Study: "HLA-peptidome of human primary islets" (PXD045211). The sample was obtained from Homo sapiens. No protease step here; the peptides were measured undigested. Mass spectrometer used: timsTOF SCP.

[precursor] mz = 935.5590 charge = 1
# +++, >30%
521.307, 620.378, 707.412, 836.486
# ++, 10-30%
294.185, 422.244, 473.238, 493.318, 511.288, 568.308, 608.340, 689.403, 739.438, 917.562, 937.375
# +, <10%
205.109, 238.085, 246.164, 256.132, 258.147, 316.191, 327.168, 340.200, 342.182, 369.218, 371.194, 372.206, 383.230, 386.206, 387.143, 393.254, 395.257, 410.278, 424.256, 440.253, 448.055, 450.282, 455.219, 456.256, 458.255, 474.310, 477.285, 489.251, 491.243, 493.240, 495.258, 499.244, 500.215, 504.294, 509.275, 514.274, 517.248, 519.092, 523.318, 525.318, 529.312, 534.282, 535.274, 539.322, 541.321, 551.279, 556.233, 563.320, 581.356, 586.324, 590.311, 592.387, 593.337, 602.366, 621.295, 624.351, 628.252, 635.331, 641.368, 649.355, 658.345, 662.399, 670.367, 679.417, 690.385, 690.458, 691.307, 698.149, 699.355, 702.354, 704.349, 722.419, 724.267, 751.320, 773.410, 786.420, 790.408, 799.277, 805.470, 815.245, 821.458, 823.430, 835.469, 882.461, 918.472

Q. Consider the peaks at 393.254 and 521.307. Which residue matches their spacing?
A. The difference is 128.053, which corresponds to glutamine (Q), residue mass 128.059.

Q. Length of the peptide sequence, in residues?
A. 9 amino acid residues.

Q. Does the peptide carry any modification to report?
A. Nope.

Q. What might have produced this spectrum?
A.
  VPPVQVSPL, probability 99%

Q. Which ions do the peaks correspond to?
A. b3 (294.185), y3 (316.191), b4 (393.254), int. PPVQ (422.244), int. PVQV (424.256), a5 (493.318), b5-NH3 (504.294), int. PVQVS (511.288), b5 (521.307), y5-H2O (525.318), a6 (592.387), b6-H2O (602.366), int. PPVQVS (608.340), b6 (620.378), y6-H2O (624.351), a7 (679.417), b7-H2O (689.403), b7-NH3 (690.385), b7 (707.412), y7-NH3 (722.419), y7 (739.438), y8 (836.486), parent-H2O (917.562)

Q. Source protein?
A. ATP synthase F(0) complex subunit e, mitochondrial (ATP5ME, P56385), residues 2 to 10.

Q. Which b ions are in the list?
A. b3, b4, b5, b6 and b7.

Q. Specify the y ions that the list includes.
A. y3, y7 and y8.

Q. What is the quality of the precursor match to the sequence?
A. m/z (calc) = 935.5560; error = +3.2 ppm.